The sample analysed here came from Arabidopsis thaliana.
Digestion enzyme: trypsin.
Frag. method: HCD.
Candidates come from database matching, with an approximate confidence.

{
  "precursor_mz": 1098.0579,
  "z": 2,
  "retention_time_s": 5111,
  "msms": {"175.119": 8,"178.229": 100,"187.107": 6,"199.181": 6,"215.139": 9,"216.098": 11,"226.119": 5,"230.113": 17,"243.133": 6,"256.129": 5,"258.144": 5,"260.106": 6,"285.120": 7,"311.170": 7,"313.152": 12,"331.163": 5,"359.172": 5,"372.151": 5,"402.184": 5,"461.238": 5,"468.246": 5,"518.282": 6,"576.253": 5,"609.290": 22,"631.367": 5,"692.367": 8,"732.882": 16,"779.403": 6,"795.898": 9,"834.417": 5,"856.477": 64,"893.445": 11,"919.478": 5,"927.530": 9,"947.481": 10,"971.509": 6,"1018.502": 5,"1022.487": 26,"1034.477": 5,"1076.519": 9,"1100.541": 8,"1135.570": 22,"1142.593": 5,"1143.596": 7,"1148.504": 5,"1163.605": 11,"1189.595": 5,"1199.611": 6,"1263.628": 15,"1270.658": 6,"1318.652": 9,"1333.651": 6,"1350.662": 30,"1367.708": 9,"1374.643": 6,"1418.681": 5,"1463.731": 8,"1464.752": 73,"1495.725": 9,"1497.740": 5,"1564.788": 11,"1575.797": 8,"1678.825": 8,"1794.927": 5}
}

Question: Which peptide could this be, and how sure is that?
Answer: VSSQSIEPPAVEDPQIELEK (confidence 0.99)

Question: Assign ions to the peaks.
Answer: 518.282 [y4]; 631.367 [y5 +I]; 856.477 [y7 +PQ]; 971.509 [y8 +D]; 1100.541 [y9 +E]; 1199.611 [y10 +V]; 1270.658 [y11 +A]; 1367.708 [y12 +P]; 1464.752 [y13 +P]; 732.882 [y13(2+)]; 187.107 [b2 +VS]; 258.144 [y2-18]; 1350.662 [y12-17]; 1575.797 [y14-18]; 256.129 [b3-18]; 1418.681 [b14-18]; 468.246 [PQIE internal]; 609.290 [PPAVED internal]

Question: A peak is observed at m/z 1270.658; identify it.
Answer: m/z 1270.658 = y11; the last 11 residues (AVEDPQIELEK), charge 1+.

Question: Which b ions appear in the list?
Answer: b2.

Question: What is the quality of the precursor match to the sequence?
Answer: The calculated m/z is 1098.0575, so the error is +0.3 ppm.

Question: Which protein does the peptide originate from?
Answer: Protein IQ-DOMAIN 31 (IQD31, Q8L4D8), residues 315 to 334; the same sequence is also encoded elsewhere (other genes: 3).